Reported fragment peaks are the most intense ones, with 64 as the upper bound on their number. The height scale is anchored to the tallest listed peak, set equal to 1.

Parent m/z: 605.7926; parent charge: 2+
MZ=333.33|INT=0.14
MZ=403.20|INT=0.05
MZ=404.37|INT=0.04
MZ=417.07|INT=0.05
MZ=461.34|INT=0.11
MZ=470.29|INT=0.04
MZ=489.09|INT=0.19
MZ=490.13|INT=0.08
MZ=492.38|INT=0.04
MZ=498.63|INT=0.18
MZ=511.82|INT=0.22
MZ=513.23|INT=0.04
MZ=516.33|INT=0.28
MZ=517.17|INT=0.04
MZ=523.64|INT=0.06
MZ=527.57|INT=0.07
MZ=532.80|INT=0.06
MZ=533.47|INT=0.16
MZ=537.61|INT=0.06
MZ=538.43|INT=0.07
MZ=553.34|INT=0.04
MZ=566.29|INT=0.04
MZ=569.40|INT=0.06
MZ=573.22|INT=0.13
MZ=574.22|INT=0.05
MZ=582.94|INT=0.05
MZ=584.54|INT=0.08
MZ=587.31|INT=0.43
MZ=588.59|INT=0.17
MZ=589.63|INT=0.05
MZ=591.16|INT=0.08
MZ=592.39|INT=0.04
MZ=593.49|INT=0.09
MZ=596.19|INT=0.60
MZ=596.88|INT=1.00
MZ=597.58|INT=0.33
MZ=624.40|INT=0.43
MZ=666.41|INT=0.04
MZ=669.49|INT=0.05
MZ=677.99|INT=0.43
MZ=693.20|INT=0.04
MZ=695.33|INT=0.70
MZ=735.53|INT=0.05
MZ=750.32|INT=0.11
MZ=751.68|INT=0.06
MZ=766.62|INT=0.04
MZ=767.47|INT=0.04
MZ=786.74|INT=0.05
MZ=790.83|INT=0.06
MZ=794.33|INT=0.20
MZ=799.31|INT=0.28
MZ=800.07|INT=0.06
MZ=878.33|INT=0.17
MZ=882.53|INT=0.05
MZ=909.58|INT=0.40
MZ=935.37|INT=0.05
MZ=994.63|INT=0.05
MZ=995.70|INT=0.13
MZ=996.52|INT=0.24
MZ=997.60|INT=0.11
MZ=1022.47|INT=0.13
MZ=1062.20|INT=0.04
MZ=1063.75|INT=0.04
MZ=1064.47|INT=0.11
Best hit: GMIDVAYQGEK (0.99)
Molecular formula: C52H83N13O18S | Monoisotopic mass: 1209.5700 Da | Share of listed intensity explained: 50% | Cleavages seen: 9 of 10 | Measured neutral mass: 1209.571 Da
Assigned peaks: 333.33 -> y3+; 417.07 -> b4+; 461.34 -> y4+; 511.82 -> y9++; 516.33 -> b5+; 517.17 -> b5+ 13C; 569.40 -> b6-H2O+; 587.31 -> b6+; 596.88 -> prec-H2O++; 624.40 -> y5+; 695.33 -> y6+; 750.32 -> b7+; 794.33 -> y7+; 878.33 -> b8+; 909.58 -> y8+; 935.37 -> b9+; 1022.47 -> y9+; 1064.47 -> b10+

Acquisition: The study's record names Bathymodiolus thermophilus and Bathymodiolus azoricus. Conditions of this sample: material: gill tissue. Proteolytic enzyme: trypsin. The fragment scans are low resolution (about ±0.5 m/z).